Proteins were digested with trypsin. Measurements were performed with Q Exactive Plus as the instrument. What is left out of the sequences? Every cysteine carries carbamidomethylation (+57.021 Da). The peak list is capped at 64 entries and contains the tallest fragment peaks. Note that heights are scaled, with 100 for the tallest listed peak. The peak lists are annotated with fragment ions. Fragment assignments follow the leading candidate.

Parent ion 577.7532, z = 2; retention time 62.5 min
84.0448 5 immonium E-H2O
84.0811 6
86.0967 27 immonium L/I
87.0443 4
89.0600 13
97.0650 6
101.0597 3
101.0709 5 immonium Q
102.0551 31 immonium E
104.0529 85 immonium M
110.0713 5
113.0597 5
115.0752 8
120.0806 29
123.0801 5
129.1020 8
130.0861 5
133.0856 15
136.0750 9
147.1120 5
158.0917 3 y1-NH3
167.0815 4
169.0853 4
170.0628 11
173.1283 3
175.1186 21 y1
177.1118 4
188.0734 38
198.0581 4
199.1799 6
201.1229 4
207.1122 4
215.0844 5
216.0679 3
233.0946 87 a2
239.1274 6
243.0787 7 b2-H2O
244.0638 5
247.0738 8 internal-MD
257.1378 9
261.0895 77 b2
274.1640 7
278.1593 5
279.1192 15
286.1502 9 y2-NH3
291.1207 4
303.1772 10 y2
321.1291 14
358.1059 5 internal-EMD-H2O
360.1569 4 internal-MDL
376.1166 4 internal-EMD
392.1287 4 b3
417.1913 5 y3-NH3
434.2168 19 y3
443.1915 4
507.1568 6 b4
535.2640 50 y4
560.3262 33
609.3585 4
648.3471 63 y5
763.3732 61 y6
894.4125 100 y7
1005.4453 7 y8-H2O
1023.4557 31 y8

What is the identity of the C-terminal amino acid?
The residue is arginine (R).

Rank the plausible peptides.
MEMDLTMQR
Confidence: 0.99

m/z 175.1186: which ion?
m/z 175.1186 is y1: the last residue (R), charge 1+.

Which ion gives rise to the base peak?
The signal at m/z 894.4125 corresponds to y7, namely the last 7 residues (MDLTMQR), charge 1+.

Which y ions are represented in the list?
y1, y2, y3, y4, y5, y6, y7 and y8.

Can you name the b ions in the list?
b2, b3 and b4.